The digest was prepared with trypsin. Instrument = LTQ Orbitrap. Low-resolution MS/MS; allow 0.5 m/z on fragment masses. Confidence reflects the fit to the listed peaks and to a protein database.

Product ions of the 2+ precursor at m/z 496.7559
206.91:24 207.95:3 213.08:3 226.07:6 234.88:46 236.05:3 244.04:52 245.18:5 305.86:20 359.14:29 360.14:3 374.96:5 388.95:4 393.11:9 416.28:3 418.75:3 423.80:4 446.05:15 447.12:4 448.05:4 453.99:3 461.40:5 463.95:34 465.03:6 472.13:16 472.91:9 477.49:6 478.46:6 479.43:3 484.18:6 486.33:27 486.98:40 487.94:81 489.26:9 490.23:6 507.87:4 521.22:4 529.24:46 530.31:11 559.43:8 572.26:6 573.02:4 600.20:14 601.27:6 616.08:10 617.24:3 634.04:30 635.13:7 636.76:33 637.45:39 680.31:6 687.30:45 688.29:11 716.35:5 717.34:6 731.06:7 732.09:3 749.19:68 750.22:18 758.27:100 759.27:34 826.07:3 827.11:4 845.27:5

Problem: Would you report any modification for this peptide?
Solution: Negative.

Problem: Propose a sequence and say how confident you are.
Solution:
#1 AYASAGLDPK: confident, 99%

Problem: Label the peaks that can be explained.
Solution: 244.04: y(2), 359.14: y(3), 472.13: y(4), 529.24: y(5), 600.20: y(6), 687.30: y(7), 758.27: y(8), 234.88: b(2), 305.86: b(3), 393.11: b(4), 463.95: b(5), 521.22: b(6), 634.04: b(7), 749.19: b(8), 226.07: y(2)-H2O, 374.96: b(4)-H2O, 446.05: b(5)-H2O, 616.08: b(7)-H2O, 206.91: a(2), 487.94: precursor-H2O++, 360.14: y(3) iso1, 447.12: b(5)-H2O iso1, 465.03: b(5) iso1, 530.31: y(5) iso1, 601.27: y(6) iso1, 617.24: b(7)-H2O iso1, 635.13: b(7) iso1, 688.29: y(7) iso1, 750.22: b(8) iso1, 759.27: y(8) iso1

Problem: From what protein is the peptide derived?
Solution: Acetyl-CoA C-acyltransferase (C0Q88_22160, A0A2N4TLD7, Ralstonia pickettii), residues 278 to 287 (other genes whose proteins hold it: 2).